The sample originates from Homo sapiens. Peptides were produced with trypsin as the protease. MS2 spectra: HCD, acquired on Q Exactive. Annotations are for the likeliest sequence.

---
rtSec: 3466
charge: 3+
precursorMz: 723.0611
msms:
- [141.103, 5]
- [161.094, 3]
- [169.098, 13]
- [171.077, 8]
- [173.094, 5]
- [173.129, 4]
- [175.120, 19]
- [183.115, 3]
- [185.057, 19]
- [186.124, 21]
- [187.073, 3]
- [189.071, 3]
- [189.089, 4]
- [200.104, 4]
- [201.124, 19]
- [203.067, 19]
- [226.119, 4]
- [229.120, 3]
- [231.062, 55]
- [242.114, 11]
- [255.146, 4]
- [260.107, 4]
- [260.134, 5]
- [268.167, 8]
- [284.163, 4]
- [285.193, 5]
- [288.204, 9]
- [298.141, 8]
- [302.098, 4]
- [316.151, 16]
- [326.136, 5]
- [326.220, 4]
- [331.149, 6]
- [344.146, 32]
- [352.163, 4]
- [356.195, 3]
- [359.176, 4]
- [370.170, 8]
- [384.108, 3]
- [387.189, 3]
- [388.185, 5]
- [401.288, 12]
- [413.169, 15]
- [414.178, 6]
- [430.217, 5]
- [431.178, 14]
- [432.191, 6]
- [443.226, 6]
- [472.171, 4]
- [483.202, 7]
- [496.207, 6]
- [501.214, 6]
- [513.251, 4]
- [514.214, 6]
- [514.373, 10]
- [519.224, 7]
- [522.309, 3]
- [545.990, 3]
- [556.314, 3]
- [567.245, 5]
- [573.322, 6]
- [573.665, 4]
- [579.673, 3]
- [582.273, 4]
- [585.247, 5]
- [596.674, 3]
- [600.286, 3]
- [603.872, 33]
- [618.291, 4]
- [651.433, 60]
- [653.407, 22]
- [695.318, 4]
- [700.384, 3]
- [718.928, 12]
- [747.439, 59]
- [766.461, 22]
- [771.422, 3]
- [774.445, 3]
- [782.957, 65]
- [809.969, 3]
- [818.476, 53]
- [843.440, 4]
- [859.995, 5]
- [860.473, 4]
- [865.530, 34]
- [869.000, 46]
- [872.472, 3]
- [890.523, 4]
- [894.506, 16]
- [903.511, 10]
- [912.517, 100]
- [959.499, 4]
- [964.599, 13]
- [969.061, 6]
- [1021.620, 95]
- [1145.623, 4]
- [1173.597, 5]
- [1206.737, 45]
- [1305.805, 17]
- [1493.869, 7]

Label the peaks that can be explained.
912.517 y17++, 1021.620 y9, 782.957 y14++, 651.433 y5, 747.439 y13++, 231.062 b2, 818.476 y15++, 869.000 y16++, 1206.737 y10, 865.530 y7, 603.872 y10++, 344.146 b3, 766.461 y6, 653.407 y11++, 203.067 a2, 175.120 y1, 201.124 IS internal, 1305.805 y11, 316.151 a3, 413.169 b4-H2O, 431.178 b4, 964.599 y8, 718.928 y12++, 401.288 y3, 903.511 y17-H2O++, 514.373 y4, 288.204 y2, 171.077 ST-H2O internal, 1493.869 y13, 969.061 y18++, 514.214 b5-H2O, 859.995 y16-H2O++, 285.193 VK[+57.0215] internal, 326.136 b3-H2O, 173.094 TA internal, 326.220 y5++, 260.107 AGM internal, 352.163 VDH internal, 359.176 AGMV internal, 189.089 ST internal, 200.104 AAG internal, 173.129 IS-CO internal, 229.120 DI internal, 183.115 IS-H2O internal, 189.071 GM internal, 774.445 y14-NH3++, 161.094 ST-CO internal, 809.969 y15-NH3++

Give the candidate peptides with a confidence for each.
{"DDISTAAGMVK[+57.0215]GVVDHLLLR": "90%"}

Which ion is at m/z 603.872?
That's y10++ at m/z 603.872, in other words the last 10 residues (KGVVDHLLLR), charge 2+.

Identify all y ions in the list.
y1, y2, y3, y4, y5, y6, y7, y8, y9, y10, y11, y12, y13, y14, y15, y16, y17 and y18.